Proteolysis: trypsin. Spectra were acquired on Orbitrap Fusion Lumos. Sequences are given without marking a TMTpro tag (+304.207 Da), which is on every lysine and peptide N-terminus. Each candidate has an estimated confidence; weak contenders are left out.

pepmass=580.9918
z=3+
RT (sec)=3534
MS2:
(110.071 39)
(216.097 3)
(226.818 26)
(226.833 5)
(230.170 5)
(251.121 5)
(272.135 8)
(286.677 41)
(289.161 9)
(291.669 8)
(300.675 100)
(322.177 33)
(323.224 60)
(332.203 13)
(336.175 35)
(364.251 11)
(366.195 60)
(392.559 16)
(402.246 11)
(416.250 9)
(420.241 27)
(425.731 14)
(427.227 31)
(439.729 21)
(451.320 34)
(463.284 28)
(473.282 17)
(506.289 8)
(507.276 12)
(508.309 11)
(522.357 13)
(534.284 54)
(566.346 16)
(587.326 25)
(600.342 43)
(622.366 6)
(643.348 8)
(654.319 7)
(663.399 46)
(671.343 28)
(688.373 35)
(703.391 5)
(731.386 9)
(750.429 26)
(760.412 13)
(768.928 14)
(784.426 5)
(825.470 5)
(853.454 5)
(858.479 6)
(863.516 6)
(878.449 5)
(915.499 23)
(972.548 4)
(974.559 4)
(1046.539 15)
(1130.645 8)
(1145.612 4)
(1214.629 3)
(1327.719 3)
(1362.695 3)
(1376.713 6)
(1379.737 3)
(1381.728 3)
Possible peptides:
- ASHMFLSPDK | secure, 99%
Modifications: only the fixed ones | Chemical formula: C66[13C]14H127N15[15N]4O21S | Monoisotopic mass: 1739.9526 Da | Mass error: +0.6 ppm | Measured neutral mass: 1739.954 Da
Peak labels:
| m/z | ion |
|---|---|
| 110.07 | imm. H |
| 291.67 | b3-H2O(2+) |
| 300.68 | b3(2+) |
| 332.20 | y3(2+) |
| 366.20 | b4(2+) |
| 439.73 | b5(2+) |
| 451.32 | y1 |
| 463.28 | b2 |
| 566.35 | y2 |
| 600.34 | b3 |
| 663.40 | y3 |
| 703.39 | a4 |
| 731.39 | b4 |
| 750.43 | y4 |
| 863.52 | y5 |
| 878.45 | b5 |